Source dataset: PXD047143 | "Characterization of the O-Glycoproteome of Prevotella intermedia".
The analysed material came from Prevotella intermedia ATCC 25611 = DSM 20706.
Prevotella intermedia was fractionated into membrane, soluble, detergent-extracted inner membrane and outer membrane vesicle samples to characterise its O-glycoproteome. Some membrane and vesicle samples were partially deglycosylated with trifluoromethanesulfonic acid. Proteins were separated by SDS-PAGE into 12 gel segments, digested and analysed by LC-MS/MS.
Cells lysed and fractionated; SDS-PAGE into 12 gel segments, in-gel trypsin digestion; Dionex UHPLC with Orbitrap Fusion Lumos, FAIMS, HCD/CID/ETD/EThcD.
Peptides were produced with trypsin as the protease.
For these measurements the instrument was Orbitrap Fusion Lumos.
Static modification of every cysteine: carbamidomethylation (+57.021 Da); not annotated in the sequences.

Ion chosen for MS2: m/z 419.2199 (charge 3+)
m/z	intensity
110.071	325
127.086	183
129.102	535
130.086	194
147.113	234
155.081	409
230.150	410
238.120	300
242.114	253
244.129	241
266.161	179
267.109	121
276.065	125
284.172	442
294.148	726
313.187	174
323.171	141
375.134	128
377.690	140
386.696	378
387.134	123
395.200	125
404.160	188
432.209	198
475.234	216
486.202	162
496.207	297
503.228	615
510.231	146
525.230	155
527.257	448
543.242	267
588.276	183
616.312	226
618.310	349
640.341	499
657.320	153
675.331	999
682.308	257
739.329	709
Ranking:
1. KDCVILNEHK - confident, 99%
Modified residues: only the fixed ones
Chemical formula: C53H90N16O17S
Precursor error: -0.9 ppm
Bond coverage: 7 of 9
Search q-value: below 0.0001
Stretches of unproven order: K1-D2, N7-E8
Explained peaks: [(110.071, "Imm-H"), (129.102, "y1-H2O"), (130.086, "y1-NH3"), (147.113, "y1"), (244.129, "b2"), (266.161, "y2-H2O"), (284.172, "y2"), (375.134, "int DCV"), (387.134, "b3-NH3"), (395.200, "y3-H2O"), (404.160, "b3"), (475.234, "a4"), (486.202, "b4-NH3"), (503.228, "b4"), (510.231, "y4-NH3"), (527.257, "y4"), (616.312, "b5"), (640.341, "y5")]